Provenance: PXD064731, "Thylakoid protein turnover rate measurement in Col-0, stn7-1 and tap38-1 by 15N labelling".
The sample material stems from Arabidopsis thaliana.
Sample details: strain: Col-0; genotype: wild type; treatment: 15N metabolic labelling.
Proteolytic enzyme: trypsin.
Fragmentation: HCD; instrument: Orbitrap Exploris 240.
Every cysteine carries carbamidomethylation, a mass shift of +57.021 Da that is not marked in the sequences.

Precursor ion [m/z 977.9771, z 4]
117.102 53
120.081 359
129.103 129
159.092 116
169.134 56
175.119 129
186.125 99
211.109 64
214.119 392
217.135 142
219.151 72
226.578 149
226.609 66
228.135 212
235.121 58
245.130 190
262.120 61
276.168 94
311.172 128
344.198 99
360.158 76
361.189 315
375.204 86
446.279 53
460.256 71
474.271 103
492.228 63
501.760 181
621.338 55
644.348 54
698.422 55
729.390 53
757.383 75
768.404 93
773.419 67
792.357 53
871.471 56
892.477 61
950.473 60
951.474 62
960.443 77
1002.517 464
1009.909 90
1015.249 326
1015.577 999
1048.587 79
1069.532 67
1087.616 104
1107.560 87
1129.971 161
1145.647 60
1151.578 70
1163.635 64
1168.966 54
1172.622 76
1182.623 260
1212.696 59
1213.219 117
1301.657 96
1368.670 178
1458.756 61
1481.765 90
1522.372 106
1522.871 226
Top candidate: VNFVMLNVDNTKWEQELDEFGVEGIPHFAFLDR
P(correct): 90%
Molecular formula: C179H262N44O53S | Theoretical neutral mass: 3907.8880 Da | Mass error: -2.2 ppm | Cleavages seen: 9 of 32 | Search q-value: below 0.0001 | Observed mass: 3907.879 Da | Order taken from the database: V1-N2, M5-V22, G24-I25, P26-H27, A29-D32
Assignments:
| m/z | ion |
|---|---|
| 1002.517 | y8 |
| 214.119 | b2 |
| 120.081 | imm(F) |
| 361.189 | b3 |
| 501.760 | y8(2+) |
| 175.119 | y1 |
| 311.172 | y5(2+) |
| 159.092 | imm(W) |
| 344.198 | VML internal |
| 186.125 | a2 |
| 1301.657 | y11 |
| 768.404 | y6 |
| 1172.622 | y10 |
| 460.256 | b4 |
| 492.228 | NFVM internal |
| 621.338 | y5 |